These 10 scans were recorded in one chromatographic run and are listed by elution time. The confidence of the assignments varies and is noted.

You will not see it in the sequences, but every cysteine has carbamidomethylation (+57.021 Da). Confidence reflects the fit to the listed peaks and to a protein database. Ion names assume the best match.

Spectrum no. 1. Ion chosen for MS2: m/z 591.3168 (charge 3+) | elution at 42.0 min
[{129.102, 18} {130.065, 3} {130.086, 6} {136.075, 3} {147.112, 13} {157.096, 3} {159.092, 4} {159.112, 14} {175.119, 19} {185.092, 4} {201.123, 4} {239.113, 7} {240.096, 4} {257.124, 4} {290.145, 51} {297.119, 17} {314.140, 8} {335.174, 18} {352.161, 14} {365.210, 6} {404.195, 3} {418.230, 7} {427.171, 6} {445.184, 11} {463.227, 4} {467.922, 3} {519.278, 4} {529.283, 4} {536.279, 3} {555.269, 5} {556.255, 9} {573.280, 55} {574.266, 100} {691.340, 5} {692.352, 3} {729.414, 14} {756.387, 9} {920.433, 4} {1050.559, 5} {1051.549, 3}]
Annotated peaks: y1 +K = 147.112, y4 +PSS = 418.230, y5 +T = 519.278, y7 +PL = 729.414, y7++ = 365.210, y10 +PSH = 1050.559, y15+++ = 529.283, y1-H2O = 129.102, y1-NH3 = 130.086, a2 = 159.112
Shortlist: {"SVPSHTLPSHPLTPSSK": 0.90}
Calculated monoisotopic mass: 1770.9264 Da
Precursor error: +1.2 ppm
Bonds covered: 6 of 16
Precursor neutral mass: 1770.929 Da
Termini: one end was not made by the enzyme

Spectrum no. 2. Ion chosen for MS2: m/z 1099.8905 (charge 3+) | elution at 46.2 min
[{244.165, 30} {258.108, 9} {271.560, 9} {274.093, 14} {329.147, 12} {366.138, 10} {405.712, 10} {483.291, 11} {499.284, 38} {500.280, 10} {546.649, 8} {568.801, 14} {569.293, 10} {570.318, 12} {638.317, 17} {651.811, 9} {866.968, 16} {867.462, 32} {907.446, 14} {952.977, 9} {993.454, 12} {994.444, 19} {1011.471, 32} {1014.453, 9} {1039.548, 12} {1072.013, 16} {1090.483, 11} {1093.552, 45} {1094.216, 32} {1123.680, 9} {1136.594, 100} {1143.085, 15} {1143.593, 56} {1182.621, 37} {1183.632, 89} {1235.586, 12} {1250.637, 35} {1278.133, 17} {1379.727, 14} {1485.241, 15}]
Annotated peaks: y2 +PK = 244.165, y5 +PAS = 499.284, y6 +A = 570.318, y11 = 1039.548, y12 +P = 1136.594, y12++ = 568.801, y13 +N = 1250.637, y18++ = 866.968, y23++ = 1143.085, b2 +QE = 258.108, b3 +A = 329.147, b10 = 1011.471, b10-H2O = 993.454, b10-NH3 = 994.444, b21-NH3++ = 1072.013, parent-NH3+++ = 1093.552, int PGTVK = 483.291, y23++ isotope = 1143.593
Shortlist: {"QEAPSTKGPDPEPTQPGTVKNPPEAATAPASPK picked at isotope +2": 0.70, "QEAPSTKGPDPEPTQPGTVKN(deam)PPEAATAPASPK picked at isotope +1": 0.10, "QEAPSTKGPDPEPTQ(deam)PGTVKNPPEAATAPASPK picked at isotope +1": 0.05}
Precursor neutral mass: 3296.650 Da (M+2 peak)

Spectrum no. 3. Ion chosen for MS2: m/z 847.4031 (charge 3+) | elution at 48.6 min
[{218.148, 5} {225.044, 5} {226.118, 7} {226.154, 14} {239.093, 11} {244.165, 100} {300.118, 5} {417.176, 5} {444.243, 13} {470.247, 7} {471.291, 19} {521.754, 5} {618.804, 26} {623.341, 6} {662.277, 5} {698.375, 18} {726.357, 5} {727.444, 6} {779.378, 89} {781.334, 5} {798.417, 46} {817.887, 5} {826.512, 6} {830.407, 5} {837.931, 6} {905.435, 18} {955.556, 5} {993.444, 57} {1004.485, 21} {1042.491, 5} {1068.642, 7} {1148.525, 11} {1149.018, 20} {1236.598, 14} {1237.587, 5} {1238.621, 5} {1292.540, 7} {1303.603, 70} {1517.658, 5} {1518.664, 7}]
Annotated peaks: y2 +PK = 244.165, y8 = 905.435, y9 +H = 1042.491, y9++ = 521.754, y11 +PP = 1236.598, y11++ = 618.804, b4 = 470.247, b7 +PPD = 779.378, b9 +PQ = 1004.485, b12 +PSD = 1303.603, b15++ +PPH = 817.887, b21++ = 1148.525, y2-H2O = 226.154, int PQ = 226.118, int PSD = 300.118, int PFNTSD = 662.277, b21++ isotope = 1149.018
Shortlist: {"GQQRPPDPQPSDPPHPFNTSDPK picked at isotope +1": 0.90}
Calculated monoisotopic mass: 2538.1888 Da
Bonds covered: 7 of 22
Precursor neutral mass: 2539.187 Da (M+1 peak)

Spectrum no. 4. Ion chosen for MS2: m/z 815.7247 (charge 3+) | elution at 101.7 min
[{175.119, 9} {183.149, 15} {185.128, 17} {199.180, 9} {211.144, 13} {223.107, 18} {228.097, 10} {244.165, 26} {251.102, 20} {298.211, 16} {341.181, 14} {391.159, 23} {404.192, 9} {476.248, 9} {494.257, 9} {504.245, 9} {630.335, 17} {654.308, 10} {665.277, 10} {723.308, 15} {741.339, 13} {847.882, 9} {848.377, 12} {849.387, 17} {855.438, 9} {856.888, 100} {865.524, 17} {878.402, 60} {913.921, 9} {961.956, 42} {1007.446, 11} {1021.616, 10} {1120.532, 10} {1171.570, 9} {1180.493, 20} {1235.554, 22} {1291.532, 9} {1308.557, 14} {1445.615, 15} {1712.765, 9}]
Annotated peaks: y2 +PK = 244.165, y3 +C = 404.192, y5 +CT = 665.277, y7 +AL = 849.387, y10 +SED = 1180.493, y11 +Q = 1308.557, y12 +H = 1445.615, y12++ = 723.308, y15 +PGI = 1712.765, y15++ = 856.888, y17++ +PL = 961.956, b2 +YS = 251.102, y11-NH3 = 1291.532, y15-H2O++ = 847.882, y15-NH3++ = 848.377, b4-H2O = 391.159, b5-H2O = 504.245, a2 = 223.107, int LP-CO = 183.149, int AL = 185.128, int LP = 211.144
Shortlist: {"YSGTLPLPGIHQSEDALCTCPK picked at isotope +1": 0.90}
Calculated monoisotopic mass: 2443.1512 Da
Bonds covered: 10 of 21
Precursor neutral mass: 2444.152 Da (M+1 peak)

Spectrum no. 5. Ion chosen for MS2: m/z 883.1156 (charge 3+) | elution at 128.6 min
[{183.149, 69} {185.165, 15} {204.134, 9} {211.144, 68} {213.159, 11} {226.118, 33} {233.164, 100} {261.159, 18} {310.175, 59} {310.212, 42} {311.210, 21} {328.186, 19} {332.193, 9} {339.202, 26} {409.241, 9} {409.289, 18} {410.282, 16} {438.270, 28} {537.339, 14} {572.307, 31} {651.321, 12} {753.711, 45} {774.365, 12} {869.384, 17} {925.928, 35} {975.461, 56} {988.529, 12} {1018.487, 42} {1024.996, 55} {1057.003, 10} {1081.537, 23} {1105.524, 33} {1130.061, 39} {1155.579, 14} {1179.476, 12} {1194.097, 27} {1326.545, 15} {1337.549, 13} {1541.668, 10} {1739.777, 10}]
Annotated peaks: y15++ = 925.928, y17++ +QG = 1018.487, b19-H2O++ = 1057.003
Shortlist: {"DILLVGQGQTSDHLTFNMCLIDR picked at isotope +1": 0.35}
Precursor neutral mass: 2646.325 Da (M+1 peak)

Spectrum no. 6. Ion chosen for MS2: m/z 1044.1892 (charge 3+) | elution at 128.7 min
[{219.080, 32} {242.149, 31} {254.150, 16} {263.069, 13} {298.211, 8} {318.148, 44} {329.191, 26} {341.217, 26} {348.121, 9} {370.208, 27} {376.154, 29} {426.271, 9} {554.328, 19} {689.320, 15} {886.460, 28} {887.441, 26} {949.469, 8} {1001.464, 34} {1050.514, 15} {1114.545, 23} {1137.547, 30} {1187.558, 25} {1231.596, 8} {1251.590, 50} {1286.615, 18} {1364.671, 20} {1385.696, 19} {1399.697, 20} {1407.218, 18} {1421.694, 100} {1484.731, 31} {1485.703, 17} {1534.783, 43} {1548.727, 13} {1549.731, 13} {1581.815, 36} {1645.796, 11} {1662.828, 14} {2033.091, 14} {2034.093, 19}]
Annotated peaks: y3 +PGR = 329.191, y9 = 1001.464, y10 +I = 1114.545, y13 +GTL = 1385.696, y15 +PV = 1581.815, y20 = 2033.091, y28++ = 1407.218, b2 +M(ox)A = 219.080, b3 +V = 318.148, b16 = 1549.731, b3-CH4SO = 254.150, int AVA = 242.149, int LIN = 341.217, y20 isotope = 2034.093
Shortlist: {"M(ox)AVAAQ(deam)EGDAHPLGALPVGTLINNVESEPGR": 0.50, "M(ox)AVAAQEGDAHPLGALPVGTLINNVESEPGR picked at isotope +1": 0.30}
Precursor neutral mass: 3129.546 Da

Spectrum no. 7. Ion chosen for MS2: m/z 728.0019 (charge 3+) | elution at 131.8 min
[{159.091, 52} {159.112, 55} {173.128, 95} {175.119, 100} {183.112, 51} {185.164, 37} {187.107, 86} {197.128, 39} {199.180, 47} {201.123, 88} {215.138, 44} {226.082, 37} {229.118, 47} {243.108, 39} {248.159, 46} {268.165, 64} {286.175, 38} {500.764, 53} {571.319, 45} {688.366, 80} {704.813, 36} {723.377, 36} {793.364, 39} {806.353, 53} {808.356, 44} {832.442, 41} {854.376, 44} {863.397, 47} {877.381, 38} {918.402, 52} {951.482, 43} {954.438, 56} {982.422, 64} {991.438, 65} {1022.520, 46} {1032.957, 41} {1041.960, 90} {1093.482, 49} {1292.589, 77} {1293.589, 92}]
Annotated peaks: no ion series assigned
Shortlist: no confident match
Precursor neutral mass: 2180.984 Da

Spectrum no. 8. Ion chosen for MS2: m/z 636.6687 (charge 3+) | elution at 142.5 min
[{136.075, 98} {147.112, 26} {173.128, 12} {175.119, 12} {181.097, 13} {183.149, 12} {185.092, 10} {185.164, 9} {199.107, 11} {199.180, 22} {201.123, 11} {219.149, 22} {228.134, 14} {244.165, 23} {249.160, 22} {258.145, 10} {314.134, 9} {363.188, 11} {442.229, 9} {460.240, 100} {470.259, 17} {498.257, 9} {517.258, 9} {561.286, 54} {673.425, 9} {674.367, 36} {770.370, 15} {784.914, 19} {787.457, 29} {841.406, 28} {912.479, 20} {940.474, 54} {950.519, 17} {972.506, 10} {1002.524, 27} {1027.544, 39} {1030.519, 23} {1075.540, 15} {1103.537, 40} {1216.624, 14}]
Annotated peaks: y1 +K = 147.112, y3 +SE = 363.188, y4 +P = 460.240, y5 +T = 561.286, y6 +I = 674.367, y7 +L = 787.457, y8 +Y = 950.519, y14++ = 784.914, y2-H2O = 258.145, y4-H2O = 442.229, b7-H2O = 770.370, b8-H2O = 841.406, b9-H2O = 940.474, b10-H2O = 1103.537, b11-H2O = 1216.624, a2 = 199.107, int SL-CO = 173.128, int PS = 185.092, int SL = 201.123, int PSE = 314.134, Y immonium = 136.075
Shortlist: {"EPLPSLEAVYLITPSEK plus a sodium ion in place of a proton (+21.982 Da), site not determined": 0.90}
Precursor neutral mass: 1906.984 Da

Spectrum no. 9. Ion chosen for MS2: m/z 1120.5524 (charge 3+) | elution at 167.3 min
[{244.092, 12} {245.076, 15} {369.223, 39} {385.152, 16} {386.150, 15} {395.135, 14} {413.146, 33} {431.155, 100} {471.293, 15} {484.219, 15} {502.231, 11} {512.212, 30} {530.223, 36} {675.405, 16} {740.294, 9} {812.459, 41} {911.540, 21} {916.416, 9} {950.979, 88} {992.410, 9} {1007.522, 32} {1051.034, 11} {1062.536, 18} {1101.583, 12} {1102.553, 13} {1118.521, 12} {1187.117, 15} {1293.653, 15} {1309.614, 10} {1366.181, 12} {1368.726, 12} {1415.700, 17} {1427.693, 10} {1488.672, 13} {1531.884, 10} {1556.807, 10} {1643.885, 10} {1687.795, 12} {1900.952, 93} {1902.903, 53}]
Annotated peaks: y6 = 675.405, y7 +H = 812.459, y14 = 1643.885, y16 +PC = 1900.952, y16++ = 950.979, y17++ +L = 1007.522, y18++ +S = 1051.034, b2 +ED = 245.076, b3 +W = 431.155, b4 +V = 530.223, b3-H2O = 413.146, b4-H2O = 512.212, a4 = 502.231, int NE = 244.092, int PCQ = 386.150
Shortlist: {"EDWVVDNEGLTSLPCQFEQSIVHSLQSLK picked at isotope +1": 0.55, "EDWVVDN(deam)EGLTSLPCQFEQSIVHSLQSLK": 0.30}
Precursor neutral mass: 3358.635 Da (M+1 peak)

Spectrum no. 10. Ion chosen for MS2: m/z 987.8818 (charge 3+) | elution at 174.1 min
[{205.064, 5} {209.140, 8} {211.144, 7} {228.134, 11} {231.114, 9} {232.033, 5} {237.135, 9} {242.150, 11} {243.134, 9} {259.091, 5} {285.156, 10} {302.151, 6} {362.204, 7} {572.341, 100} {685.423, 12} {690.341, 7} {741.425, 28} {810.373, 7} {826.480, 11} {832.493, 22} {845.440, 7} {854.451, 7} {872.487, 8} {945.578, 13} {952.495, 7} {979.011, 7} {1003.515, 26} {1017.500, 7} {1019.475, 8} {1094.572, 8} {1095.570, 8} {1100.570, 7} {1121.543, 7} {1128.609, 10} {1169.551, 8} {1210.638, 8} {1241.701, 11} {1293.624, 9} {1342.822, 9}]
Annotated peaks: y3 +SQK = 362.204, y5 +PL = 572.341, y6 +I = 685.423, y7 +F = 832.493, y8 +L = 945.578, y12 = 1342.822, b2-H2O = 231.114, b3-H2O = 302.151, b10-H2O = 1017.500, int IP = 211.144, int LN = 228.134, int QL = 242.150, int LE = 243.134, int ING = 285.156
Shortlist: {"FTAPSMTSVLEQLNVINGILFIPLSQK picked at isotope +1": 0.55}
Precursor neutral mass: 2960.624 Da (M+1 peak)

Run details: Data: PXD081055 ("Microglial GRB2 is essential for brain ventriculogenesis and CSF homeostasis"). Derived from Mus musculus. Whole brain lysed in RIPA, reduced, alkylated, chloroform/methanol precipitated, LysC/trypsin digested, C18 desalted; nanoLC (nanoACQUITY C18, 180 min gradient) on Q Exactive Plus, data-dependent top-20 HCD, label-free quantification. Sample conditions: material: whole brain; genotype: microglia-specific Grb2 knockout (Cx3cr1-Cre Grb2 fl/fl); health: hydrocephalus. Peptides were generated by digestion with trypsin. Peptides were fragmented with HCD and the spectra were recorded on Q Exactive Plus.